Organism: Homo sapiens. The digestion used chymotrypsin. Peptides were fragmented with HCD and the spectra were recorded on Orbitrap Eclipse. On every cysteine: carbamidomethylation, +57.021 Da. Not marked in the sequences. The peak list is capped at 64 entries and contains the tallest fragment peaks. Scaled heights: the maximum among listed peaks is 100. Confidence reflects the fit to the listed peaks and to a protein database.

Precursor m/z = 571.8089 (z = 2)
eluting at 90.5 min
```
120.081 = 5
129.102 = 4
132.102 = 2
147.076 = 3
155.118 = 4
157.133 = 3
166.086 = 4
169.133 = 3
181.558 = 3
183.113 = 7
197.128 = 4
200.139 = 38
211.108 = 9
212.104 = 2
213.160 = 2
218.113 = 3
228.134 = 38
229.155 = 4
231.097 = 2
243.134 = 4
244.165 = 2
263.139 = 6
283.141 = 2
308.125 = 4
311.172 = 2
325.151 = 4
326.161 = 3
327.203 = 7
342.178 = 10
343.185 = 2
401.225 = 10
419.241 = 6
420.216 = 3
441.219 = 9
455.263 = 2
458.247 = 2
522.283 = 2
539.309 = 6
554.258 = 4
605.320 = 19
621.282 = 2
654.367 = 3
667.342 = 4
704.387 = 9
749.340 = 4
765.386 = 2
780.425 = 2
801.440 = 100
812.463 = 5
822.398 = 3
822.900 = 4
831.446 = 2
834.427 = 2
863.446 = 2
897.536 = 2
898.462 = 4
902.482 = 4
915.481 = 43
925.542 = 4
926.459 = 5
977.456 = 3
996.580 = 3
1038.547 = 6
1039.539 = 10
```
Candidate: NLNPVWRPF
Conf.: high
Not ruled out: none
PTMs: none | Formula: C55H79N15O12 | Calculated mass: 1141.6033 Da | Mass error: -0.0 ppm | Cleavages seen: 7 of 8 | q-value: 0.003 | Neutral mass: 1141.603 Da | Cleavage: one end was not made by the enzyme
Peak labels: 120.081: imm F, 166.086: y(1), 169.133: internal PV-CO, 197.128: internal PV, 200.139: a(2), 211.108: b(2)-NH3, 212.104: internal NP, 228.134: b(2), 263.139: y(2), 311.172: internal NPV, 325.151: b(3)-NH3, 342.178: b(3), 343.185: internal WR, 401.225: y(6)++, 419.241: y(3), 458.247: y(7)++, 539.309: internal PVWR, 605.320: y(4), 704.387: y(5), 801.440: y(6), 863.446: b(7)-NH3, 898.462: y(7)-NH3, 915.481: y(7)